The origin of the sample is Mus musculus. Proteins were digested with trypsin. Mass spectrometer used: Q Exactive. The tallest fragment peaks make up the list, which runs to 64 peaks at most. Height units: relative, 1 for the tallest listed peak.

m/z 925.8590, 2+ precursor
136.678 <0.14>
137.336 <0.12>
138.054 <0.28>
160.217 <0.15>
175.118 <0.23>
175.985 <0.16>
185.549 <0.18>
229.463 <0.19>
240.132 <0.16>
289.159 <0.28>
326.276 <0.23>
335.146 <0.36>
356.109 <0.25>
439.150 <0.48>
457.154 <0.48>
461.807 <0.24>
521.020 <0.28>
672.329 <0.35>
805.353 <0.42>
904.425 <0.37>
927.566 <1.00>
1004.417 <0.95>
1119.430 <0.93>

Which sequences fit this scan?
(pyro)-QDETFQDGC(cam)DSHLC(cam)R (0.99)

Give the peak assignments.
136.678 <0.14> none
137.336 <0.12> none
138.054 <0.28> none
160.217 <0.15> none
175.118 <0.23> y1
175.985 <0.16> none
185.549 <0.18> none
229.463 <0.19> none
240.132 <0.16> none
289.159 <0.28> none
326.276 <0.23> none
335.146 <0.36> y2
356.109 <0.25> b3
439.150 <0.48> b4-H2O
457.154 <0.48> b4
461.807 <0.24> none
521.020 <0.28> none
672.329 <0.35> y5
805.353 <0.42> none
904.425 <0.37> none
927.566 <1.00> none
1004.417 <0.95> y8
1119.430 <0.93> y9

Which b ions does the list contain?
b3 and b4.

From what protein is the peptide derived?
von Willebrand factor (Vwf, Q8CIZ8), residues 2663 to 2677.

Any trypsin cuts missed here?
No.

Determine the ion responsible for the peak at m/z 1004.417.
The peak at m/z 1004.417 comes from y8, that is, the last 8 residues (GCDSHLCR), charge 1+.